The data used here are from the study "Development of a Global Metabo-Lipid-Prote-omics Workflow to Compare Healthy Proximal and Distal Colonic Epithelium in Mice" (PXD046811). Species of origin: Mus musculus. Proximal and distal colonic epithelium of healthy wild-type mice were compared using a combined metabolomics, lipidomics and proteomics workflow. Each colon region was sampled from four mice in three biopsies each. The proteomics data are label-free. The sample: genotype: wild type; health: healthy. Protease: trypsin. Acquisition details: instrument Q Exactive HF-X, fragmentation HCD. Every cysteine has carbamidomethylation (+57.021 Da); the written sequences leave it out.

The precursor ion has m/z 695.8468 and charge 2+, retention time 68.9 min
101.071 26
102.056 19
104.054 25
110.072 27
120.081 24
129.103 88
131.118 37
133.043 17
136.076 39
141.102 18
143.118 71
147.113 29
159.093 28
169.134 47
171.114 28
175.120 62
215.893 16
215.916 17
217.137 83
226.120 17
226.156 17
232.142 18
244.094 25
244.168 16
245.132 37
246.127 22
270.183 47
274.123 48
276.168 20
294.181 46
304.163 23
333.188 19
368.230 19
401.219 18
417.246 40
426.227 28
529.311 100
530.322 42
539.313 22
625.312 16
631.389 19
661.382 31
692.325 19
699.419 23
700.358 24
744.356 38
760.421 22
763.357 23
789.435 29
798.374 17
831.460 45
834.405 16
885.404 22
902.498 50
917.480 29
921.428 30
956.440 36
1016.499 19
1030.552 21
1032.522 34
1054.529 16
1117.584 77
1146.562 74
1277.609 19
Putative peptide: IMNDQQMLLER
Conf.: near certain
Next best: n/a
PTMs: none; Formula: C57H99N17O19S2; Matched intensity: 29%; Cleavages seen: 10 of 10; Source protein: N-acetylated-alpha-linked acidic dipeptidase 2 (Naalad2, Q9CZR2); Residues: 653-663; Taxon: Mus musculus; Neutral mass: 1389.679 Da
Fragment assignments:
Imm-Q 101.07
Imm-E 102.06
Imm-M 104.05
y_1 175.12
a_2 217.14
b_2 245.13
y_2 304.16
y_3 417.25
y_4 530.32
y_5 661.38
y_6 789.44
y_7 917.48
b_8-18 956.44
y_8 1032.52
y_9 1146.56
y_10 1277.61